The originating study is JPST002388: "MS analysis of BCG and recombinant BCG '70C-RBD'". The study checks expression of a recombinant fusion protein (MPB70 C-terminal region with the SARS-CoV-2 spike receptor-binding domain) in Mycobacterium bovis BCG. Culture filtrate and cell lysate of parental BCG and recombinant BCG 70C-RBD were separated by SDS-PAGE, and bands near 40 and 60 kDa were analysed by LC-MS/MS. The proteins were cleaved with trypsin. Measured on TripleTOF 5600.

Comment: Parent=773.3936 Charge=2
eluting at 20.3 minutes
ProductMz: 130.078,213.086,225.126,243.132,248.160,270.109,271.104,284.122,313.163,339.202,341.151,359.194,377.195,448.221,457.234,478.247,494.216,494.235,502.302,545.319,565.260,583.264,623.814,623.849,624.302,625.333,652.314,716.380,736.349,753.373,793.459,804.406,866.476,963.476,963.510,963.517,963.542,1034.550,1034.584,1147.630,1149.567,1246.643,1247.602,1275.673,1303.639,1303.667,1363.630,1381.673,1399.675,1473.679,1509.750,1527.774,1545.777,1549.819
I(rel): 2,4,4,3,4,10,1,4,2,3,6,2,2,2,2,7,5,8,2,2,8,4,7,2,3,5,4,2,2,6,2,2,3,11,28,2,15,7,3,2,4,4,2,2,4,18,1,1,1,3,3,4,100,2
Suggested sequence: ELGPDAPLQFTETK
Conf.: 99%
Also possible: none close
PTMs: none; Formula: C69H108N16O24; Theoretical neutral mass: 1544.7722 Da; Mass error: +0.3 ppm; Backbone bonds with an ion: 11 of 13; Measured neutral mass: 1544.773 Da; Stretches of unproven order: E1-L2, Q9-F10
Ion assignments:
225.126 b2-18
243.132 b2
248.160 y2
270.109 int GPD
284.122 int PDA
339.202 int PLQ
359.194 y3-18
377.195 y3
478.247 y4
494.216 b5-18
565.260 b6-18
583.264 b6
623.814 y11^2
652.314 y12^2
736.349 y6-17
753.373 y6
866.476 y7
963.517 y8
1034.550 y9
1149.567 y10
1246.643 y11
1303.639 y12
1381.673 b13-18
1399.675 b13
1545.777 parent